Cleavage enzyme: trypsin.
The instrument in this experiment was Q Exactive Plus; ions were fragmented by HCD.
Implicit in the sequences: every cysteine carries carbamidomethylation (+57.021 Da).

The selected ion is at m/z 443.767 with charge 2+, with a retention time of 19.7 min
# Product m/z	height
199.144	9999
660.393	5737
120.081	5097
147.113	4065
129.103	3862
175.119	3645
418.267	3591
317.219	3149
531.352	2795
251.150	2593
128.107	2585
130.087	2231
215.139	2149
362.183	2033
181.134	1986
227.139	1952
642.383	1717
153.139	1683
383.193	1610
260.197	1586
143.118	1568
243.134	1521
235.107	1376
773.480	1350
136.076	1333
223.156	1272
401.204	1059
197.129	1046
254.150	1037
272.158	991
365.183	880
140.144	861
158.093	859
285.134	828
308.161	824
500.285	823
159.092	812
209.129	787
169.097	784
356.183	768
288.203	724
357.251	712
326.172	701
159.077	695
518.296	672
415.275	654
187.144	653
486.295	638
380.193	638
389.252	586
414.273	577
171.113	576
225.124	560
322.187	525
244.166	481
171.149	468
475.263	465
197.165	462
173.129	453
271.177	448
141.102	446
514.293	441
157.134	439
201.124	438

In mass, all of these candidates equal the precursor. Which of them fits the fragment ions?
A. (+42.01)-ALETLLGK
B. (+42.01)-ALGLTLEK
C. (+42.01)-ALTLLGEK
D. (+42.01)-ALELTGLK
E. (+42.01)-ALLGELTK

D
b and y ions that find a matching peak: 7 for A, 4 for B, 4 for C, 9 for D and 4 for E.

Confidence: probable, 85%
Peak labels:
* 129.103 = y(1)-H2O
* 130.087 = y(1)-NH3
* 143.118 = int. GL-CO
* 147.113 = y(1)
* 159.077 = int. TG
* 171.113 = int. GL
* 187.144 = int. LT-CO
* 197.129 = int. LT-H2O
* 199.144 = a(2)
* 201.124 = y(4)-NH3^2+
* 209.129 = b(2)-H2O
* 215.139 = int. LT
* 225.124 = int. LE-H2O
* 227.139 = b(2)
* 243.134 = int. LE
* 260.197 = y(2)
* 317.219 = y(3)
* 322.187 = y(6)-NH3^2+
* 356.183 = b(3)
* 401.204 = int. ELTG
* 418.267 = y(4)
* 531.352 = y(5)
* 642.383 = y(6)-H2O
* 660.393 = y(6)
* 773.480 = y(7)